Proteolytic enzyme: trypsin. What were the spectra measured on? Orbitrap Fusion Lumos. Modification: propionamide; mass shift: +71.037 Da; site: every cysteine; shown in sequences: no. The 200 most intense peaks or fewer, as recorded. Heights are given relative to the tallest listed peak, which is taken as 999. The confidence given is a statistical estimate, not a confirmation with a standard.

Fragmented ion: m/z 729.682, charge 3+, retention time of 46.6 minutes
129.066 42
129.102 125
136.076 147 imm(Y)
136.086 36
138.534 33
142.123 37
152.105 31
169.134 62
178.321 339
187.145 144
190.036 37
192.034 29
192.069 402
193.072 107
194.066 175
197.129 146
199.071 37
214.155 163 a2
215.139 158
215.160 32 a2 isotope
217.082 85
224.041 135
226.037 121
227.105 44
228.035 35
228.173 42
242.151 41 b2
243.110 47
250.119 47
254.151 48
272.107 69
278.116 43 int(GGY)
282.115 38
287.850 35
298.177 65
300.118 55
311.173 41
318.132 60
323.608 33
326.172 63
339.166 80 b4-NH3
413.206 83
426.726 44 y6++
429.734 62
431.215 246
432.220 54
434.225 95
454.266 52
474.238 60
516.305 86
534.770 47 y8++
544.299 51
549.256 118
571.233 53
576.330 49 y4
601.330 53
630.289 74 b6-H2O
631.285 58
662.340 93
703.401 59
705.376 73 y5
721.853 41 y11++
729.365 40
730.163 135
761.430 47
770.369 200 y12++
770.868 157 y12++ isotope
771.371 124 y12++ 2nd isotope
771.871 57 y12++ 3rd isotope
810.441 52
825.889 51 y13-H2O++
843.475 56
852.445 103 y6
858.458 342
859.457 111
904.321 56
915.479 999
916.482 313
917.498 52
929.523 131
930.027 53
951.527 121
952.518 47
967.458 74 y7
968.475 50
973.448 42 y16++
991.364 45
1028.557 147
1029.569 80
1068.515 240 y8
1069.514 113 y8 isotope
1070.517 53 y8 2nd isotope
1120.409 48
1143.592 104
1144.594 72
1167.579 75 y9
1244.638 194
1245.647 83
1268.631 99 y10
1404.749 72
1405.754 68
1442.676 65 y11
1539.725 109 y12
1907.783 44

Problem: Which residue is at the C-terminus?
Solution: The residue is arginine (R).

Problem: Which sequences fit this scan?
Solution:
  QIGGYEPCTVTDFEVCKR | 0.99

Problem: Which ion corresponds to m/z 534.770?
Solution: Identity of m/z 534.770: y8++ - the last 8 residues (TDFEVCKR), charge 2+.

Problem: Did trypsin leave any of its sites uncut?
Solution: 1, namely after K17.

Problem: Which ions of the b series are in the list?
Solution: b2.

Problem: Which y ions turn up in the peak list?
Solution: y4, y5, y6, y7, y8, y9, y10, y11, y12 and y16.